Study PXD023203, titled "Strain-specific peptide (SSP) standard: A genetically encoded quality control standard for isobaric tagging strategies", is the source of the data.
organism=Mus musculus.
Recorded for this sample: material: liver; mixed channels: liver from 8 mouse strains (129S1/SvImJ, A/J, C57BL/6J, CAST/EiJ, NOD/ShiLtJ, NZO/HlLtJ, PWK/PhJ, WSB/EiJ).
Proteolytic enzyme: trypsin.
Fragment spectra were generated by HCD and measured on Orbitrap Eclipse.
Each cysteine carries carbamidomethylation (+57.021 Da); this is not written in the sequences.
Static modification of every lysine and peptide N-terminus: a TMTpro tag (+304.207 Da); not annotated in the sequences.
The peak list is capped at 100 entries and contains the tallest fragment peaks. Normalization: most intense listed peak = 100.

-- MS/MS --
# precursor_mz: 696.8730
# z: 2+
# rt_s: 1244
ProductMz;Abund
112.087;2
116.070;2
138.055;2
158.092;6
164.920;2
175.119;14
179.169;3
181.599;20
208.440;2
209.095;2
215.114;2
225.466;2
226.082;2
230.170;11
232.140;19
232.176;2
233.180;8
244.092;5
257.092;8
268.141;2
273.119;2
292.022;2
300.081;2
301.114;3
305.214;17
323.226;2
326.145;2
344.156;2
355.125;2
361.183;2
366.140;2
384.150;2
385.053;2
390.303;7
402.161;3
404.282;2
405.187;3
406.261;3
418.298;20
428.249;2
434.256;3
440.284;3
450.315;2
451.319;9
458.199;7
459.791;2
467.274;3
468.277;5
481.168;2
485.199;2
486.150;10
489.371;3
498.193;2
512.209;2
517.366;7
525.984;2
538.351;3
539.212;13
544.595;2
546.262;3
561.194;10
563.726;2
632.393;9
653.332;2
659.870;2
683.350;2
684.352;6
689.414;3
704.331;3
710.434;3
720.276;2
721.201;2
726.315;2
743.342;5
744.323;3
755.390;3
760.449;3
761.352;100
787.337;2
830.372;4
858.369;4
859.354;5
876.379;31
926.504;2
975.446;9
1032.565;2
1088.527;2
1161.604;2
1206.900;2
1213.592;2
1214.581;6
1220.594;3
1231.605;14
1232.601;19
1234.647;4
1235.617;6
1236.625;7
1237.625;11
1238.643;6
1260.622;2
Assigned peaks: y1+ +R 175.119, y2+ +G 232.140, y3+ +E 361.183, y5+ +AN 546.262, y7+ +AS 704.331, y8+ +G 761.352, y9+ +N[Deamidated] 876.379, y10+ +V 975.446, b1+ +L 418.298, b2+ +V 517.366, b3+ +N[Deamidated] 632.393, b4+ +G 689.414, b5+ +A 760.449, b8+ +SAN 1032.565, b9+ +E 1161.604, y1-NH3+ 158.092, y2-NH3+ 215.114, y3-NH3+ 344.156, y4-NH3+ 458.199, y8-H2O+ 743.342, y8-NH3+ 744.323, y9-H2O+ 858.369, y9-NH3+ 859.354, a1+ 390.303, a2+ 489.371, internal-NE-H2O 226.082, internal-NE 244.092, internal-SAN 273.119, internal-NEG 301.114, internal-SANE 402.161, R-NH3 immonium 112.087, cleaved tag 305.214
Peptide call: LVN[Deamidated]GASANEGR
Confidence: almost certain
Formula: C51[13C]7H98N16[15N]2O21
Theoretical neutral mass: 1391.7329 Da
Protein: Galectin-3-binding protein (Lgals3bp, Q07797)
Location: 26-36
Protein's organism: Mus musculus
Precursor neutral mass: 1391.731 Da